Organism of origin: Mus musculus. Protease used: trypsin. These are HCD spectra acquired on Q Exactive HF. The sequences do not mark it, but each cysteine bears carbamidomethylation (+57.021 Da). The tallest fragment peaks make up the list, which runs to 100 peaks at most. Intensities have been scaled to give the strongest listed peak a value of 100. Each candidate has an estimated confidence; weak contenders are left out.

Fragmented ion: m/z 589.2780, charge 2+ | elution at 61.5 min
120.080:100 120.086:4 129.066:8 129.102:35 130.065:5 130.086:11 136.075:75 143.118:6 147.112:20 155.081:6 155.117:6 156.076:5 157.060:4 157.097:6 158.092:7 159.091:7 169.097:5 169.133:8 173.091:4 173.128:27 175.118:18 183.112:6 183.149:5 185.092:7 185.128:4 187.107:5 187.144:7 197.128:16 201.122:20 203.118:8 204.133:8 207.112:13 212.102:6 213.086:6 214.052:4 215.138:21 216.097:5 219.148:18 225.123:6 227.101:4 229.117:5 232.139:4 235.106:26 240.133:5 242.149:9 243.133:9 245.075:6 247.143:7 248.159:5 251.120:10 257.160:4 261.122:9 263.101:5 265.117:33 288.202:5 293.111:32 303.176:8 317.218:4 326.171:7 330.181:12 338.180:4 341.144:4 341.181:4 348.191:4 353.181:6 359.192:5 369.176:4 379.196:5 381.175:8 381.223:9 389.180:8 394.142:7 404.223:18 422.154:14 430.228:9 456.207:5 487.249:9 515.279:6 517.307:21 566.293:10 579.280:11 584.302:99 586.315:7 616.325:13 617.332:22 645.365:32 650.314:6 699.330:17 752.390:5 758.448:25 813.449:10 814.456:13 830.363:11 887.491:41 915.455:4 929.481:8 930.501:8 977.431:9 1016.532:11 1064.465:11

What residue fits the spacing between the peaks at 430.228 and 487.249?
It works out to 57.021, which fits glycine (G) (residue mass 57.021).

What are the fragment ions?
147.112: y1
204.133: y2
430.228: y4
487.249: y5
584.302: y6
699.330: y7
830.363: y8
977.431: y9
1064.465: y10
201.122: b2
348.191: b3
129.102: y1-H2O
130.086: y1-NH3
187.107: y2-NH3
566.293: y6-H2O
183.112: b2-H2O
330.181: b3-H2O
173.128: a2
341.144: internal GPEG
381.175: internal PGPE
394.142: internal FMD
120.080: imm(F)

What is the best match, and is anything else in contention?
LSFMDPGPEGK
Estimated probability: 99%

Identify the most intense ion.
The ion observed at m/z 120.080 is imm(F). It represents the immonium ion of phenylalanine.

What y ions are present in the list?
y1, y2, y4, y5, y6, y7, y8, y9 and y10.